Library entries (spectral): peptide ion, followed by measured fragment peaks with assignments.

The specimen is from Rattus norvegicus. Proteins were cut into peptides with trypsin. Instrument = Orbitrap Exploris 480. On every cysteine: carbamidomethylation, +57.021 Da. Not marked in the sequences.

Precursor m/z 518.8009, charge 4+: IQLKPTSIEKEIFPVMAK
1) [120.08, 60] [imm F]
2) [129.10, 66] [y1-H2O]
3) [131.12, 8]
4) [136.08, 21]
5) [147.11, 15] [y1]
6) [157.13, 4]
7) [159.09, 4]
8) [167.06, 26]
9) [169.13, 5]
10) [171.11, 4]
11) [173.13, 6]
12) [175.12, 16]
13) [183.15, 8]
14) [185.13, 3]
15) [197.13, 8]
16) [199.11, 4]
17) [199.18, 12]
18) [201.12, 9] [y2-NH3]
19) [213.09, 4]
20) [214.15, 4] [a2]
21) [215.14, 4]
22) [218.15, 6] [y2]
23) [223.06, 7]
24) [225.04, 4]
25) [226.33, 50]
26) [227.10, 4]
27) [227.17, 11]
28) [233.16, 4] [b4-H2O^2]
29) [239.09, 7]
30) [240.13, 9]
31) [242.15, 7] [b2]
32) [242.19, 5]
33) [258.14, 6]
34) [261.16, 3]
35) [272.17, 4]
36) [289.16, 4]
37) [292.13, 5]
38) [299.06, 100]
39) [344.98, 24]
40) [349.19, 9] [y3]
41) [359.03, 15]
42) [371.23, 5]
43) [377.22, 3]
44) [387.20, 5]
45) [405.21, 5]
46) [415.04, 35]
47) [473.28, 7]
48) [515.25, 4]
49) [545.31, 28] [y5]
50) [567.24, 13]
51) [638.28, 4]
52) [664.37, 4]
53) [692.38, 6] [y6]
54) [730.34, 9]
55) [785.40, 4]
56) [802.44, 3]
57) [805.46, 3] [y7]
58) [809.40, 4]
59) [843.43, 5]
60) [934.50, 4] [y8]
61) [940.48, 10]
62) [940.48, 7]
63) [1037.54, 59]
64) [1589.86, 7] [y14]
Match confidence: firm, 99%